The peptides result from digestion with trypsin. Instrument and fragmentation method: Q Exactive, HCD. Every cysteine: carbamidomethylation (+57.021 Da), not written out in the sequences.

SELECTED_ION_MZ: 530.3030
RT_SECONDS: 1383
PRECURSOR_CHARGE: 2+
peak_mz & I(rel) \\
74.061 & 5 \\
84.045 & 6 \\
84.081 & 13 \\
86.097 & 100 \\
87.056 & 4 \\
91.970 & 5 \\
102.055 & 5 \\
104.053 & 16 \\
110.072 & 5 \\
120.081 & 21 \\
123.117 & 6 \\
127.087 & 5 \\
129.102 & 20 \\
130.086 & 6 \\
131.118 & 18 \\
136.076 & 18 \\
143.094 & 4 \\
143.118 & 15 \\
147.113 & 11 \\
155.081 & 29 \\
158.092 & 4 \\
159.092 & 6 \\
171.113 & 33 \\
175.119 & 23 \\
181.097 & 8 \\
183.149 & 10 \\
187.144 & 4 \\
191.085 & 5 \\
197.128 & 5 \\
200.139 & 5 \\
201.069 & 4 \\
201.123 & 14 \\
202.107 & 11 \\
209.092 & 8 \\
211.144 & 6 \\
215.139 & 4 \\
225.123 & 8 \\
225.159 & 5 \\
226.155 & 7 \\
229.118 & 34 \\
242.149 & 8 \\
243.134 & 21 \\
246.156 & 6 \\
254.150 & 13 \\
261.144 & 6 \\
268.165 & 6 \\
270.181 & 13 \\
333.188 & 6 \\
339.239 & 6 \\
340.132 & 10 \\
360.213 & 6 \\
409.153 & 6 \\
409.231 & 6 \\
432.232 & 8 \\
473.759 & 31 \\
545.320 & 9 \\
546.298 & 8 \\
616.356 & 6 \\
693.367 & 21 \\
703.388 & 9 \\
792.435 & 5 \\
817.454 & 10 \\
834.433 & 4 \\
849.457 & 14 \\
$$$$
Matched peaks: imm. L/I at 86.097, imm. N at 87.056, imm. F at 120.081, y1-NH3 at 158.092, y1 at 175.119, a2 at 183.149, b2 at 211.144, y2 at 246.156, int PGV at 254.150, b3 at 268.165, y3 at 333.188, y9++ at 473.759, y5 at 546.298, y6 at 693.367, y7 at 792.435, y8 at 849.457
Best candidate: LPGVFNVSAR [firm, 99%]
Elemental formula: C48H78N14O13 | Precursor mass error: +3.9 ppm | Intensity explained: 37% | Backbone bonds with an ion: 8 of 9 | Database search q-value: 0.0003 | Measured neutral mass: 1058.591 Da